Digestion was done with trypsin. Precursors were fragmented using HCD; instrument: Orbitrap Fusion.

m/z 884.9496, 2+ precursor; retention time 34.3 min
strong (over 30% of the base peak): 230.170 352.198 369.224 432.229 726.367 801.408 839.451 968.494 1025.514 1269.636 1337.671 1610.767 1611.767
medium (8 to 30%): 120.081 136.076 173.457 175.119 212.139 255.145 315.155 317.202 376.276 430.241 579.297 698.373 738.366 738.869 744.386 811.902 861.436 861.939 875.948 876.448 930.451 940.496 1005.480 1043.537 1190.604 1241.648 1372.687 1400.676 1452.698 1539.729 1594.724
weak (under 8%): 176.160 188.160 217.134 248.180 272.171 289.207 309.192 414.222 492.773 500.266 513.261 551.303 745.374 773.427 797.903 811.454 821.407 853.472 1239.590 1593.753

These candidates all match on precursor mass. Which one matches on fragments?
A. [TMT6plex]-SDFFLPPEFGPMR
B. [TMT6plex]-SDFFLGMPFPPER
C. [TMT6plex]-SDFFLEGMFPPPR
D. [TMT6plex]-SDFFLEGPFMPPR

D, sequence [TMT6plex]-SDFFLEGPFMPPR. Matches (b and y ions) = 11 for A, 11 for B, 18 for C and 20 for D.

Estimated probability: 99%
Peak assignments:
mz,ion
175.119,y1
272.171,y2
369.224,y3
500.266,y4
744.386,y6
801.408,y7
930.451,y8
1043.537,y9
1190.604,y10
1337.671,y11
1452.698,y12
317.202,b1
432.229,b2
579.297,b3
726.367,b4
839.451,b5
968.494,b6
1025.514,b7
1269.636,b9
1400.676,b10
255.145,y2-NH3
352.198,y3-NH3
513.261,y9-H2O++
414.222,b2-H2O
289.207,a1
551.303,a3
698.373,a4
811.454,a5
940.496,a6
1241.648,a9
1372.687,a10
875.948,precursor-H2O++
120.081,imm F
230.170,tag ion
876.448,precursor-H2O++ iso1